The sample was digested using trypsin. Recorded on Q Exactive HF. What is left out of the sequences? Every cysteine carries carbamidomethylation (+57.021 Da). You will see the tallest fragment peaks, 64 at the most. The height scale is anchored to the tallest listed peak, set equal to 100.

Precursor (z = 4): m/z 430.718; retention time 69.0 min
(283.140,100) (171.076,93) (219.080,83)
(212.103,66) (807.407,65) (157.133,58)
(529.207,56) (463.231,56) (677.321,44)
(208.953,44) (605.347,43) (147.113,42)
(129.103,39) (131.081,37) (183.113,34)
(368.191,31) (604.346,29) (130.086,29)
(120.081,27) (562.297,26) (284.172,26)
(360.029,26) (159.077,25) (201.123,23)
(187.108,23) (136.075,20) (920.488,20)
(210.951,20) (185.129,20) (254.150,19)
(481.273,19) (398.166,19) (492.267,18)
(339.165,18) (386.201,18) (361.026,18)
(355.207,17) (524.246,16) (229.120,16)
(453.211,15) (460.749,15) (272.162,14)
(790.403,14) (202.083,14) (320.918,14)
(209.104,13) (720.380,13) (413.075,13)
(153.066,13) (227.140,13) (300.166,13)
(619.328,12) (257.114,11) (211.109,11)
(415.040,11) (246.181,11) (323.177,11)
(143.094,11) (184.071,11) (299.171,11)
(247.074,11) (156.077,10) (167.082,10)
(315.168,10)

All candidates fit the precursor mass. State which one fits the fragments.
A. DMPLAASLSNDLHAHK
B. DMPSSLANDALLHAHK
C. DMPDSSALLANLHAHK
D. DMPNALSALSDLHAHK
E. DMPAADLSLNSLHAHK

Option D. b and y ions matched: 7 for A, 6 for B, 6 for C, 11 for D and 6 for E.

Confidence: near certain
Marked peaks:
| m/z | ion |
|---|---|
| 129.10 | y1-H2O |
| 130.09 | y1-NH3 |
| 147.11 | y1 |
| 219.08 | a2 |
| 247.07 | b2 |
| 254.15 | int ALS-H2O |
| 272.16 | int ALS |
| 283.14 | int PNA |
| 284.17 | y2 |
| 299.17 | int NAL |
| 355.21 | y3 |
| 386.20 | int NALS |
| 453.21 | int SDLH |
| 460.75 | y8++ |
| 492.27 | y4 |
| 529.21 | b5 |
| 605.35 | y5 |
| 720.38 | y6 |
| 807.41 | y7 |
| 920.49 | y8 |